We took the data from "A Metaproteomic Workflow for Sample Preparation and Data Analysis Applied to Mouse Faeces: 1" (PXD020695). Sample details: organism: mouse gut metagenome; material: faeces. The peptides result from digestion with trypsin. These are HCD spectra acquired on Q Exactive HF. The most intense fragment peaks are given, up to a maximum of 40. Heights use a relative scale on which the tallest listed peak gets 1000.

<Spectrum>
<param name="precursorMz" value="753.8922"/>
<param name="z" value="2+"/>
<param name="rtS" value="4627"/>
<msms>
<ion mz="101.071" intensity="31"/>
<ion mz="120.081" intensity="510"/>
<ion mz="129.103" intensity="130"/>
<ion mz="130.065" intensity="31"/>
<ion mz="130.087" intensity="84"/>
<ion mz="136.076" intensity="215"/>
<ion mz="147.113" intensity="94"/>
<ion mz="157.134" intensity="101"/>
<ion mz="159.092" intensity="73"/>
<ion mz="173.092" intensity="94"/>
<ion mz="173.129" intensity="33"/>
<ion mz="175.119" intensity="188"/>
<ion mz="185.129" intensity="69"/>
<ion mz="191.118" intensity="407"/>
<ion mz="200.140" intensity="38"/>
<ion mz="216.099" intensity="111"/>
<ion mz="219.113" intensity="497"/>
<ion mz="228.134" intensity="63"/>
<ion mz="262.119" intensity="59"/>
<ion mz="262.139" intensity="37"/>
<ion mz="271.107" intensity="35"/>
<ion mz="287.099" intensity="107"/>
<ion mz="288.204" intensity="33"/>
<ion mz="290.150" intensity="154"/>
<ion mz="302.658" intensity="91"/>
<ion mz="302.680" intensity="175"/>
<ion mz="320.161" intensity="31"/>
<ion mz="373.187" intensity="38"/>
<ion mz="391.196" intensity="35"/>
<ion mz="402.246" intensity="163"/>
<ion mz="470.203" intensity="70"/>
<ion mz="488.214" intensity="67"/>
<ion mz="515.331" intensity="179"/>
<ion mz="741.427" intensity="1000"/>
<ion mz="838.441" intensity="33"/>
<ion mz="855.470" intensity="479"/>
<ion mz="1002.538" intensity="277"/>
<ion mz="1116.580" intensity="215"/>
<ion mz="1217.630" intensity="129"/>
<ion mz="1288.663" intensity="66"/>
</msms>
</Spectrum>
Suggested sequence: AFATNFNPEINIR, probability 99%
Molecular formula: C68H103N19O20; Intensity explained: 78%; Cleavages seen: 10 of 12; Neutral mass: 1505.770 Da; Residues whose order the peaks leave open: A1-F2, P8-E9
Ion assignments:
y1	175.12
y2	288.20
y3	402.25
y4	515.33
y6	741.43
y7	855.47
y8	1002.54
y9	1116.58
y10	1217.63
y11	1288.66
b2	219.11
b3	290.15
b4	391.20
y7-17	838.44
b4-18	373.19
b5-17	488.21
a2	191.12
internal-AT	173.09
internal-IN-28	200.14
internal-TN	216.10
internal-IN	228.13
internal-NF	262.12
internal-FAT	320.16
Imm-F	120.08